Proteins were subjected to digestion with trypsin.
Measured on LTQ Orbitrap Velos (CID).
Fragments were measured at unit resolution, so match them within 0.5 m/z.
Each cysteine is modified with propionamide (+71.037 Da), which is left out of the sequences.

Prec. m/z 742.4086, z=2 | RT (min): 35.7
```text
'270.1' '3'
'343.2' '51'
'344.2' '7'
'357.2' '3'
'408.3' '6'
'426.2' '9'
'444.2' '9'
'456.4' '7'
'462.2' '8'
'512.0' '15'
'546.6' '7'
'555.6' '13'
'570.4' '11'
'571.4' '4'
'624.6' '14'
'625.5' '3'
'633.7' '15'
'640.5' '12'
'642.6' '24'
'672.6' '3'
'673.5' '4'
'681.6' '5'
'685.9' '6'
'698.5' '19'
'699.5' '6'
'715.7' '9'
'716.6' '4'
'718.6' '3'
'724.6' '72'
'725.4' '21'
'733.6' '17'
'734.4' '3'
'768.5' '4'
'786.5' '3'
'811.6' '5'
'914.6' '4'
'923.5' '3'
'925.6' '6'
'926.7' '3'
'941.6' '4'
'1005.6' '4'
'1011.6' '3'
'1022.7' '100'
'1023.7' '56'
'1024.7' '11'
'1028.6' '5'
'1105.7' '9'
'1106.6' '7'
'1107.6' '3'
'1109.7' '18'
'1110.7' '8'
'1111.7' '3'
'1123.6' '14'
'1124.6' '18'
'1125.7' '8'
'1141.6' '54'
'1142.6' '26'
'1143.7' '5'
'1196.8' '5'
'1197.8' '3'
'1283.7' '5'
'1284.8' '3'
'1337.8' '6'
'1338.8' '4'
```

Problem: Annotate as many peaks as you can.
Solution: 270.1 (b3-H2O); 343.2 (y3); 357.2 (b4-H2O); 444.2 (b5-H2O); 456.4 (y4); 462.2 (b5); 512.0 (y9^2+); 555.6 (y10^2+); 570.4 (y5); 571.4 (y5 isotope); 642.6 (y12^2+); 673.5 (b7); 685.9 (y13^2+); 698.5 (y6); 699.5 (y6 isotope); 733.6 (parent-H2O^2+); 768.5 (b8-H2O); 786.5 (b8); 811.6 (y7); 914.6 (b9); 925.6 (y8); 926.7 (y8 isotope); 1005.6 (y9-NH3); 1011.6 (b10-NH3); 1022.7 (y9); 1023.7 (y9 isotope); 1028.6 (b10); 1109.7 (y10); 1110.7 (y10 isotope); 1123.6 (b11-H2O); 1124.6 (b11-NH3); 1125.7 (b11-NH3 isotope); 1141.6 (b11); 1142.6 (b11 isotope); 1196.8 (y11); 1197.8 (y11 isotope); 1283.7 (y12); 1284.8 (y12 isotope); 1337.8 (b13); 1338.8 (b13 isotope)

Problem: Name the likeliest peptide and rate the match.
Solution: LSSSSPNLQNIPVK
Match confidence: secure, 99%
Competing matches: -

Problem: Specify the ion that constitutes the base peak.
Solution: The peak at m/z 1022.7 is assigned to y9, which represents the last 9 residues (PNLQNIPVK), charge 1+.

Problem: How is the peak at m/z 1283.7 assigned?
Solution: The m/z 1283.7 peak is y12, meaning the last 12 residues (SSSPNLQNIPVK), charge 1+.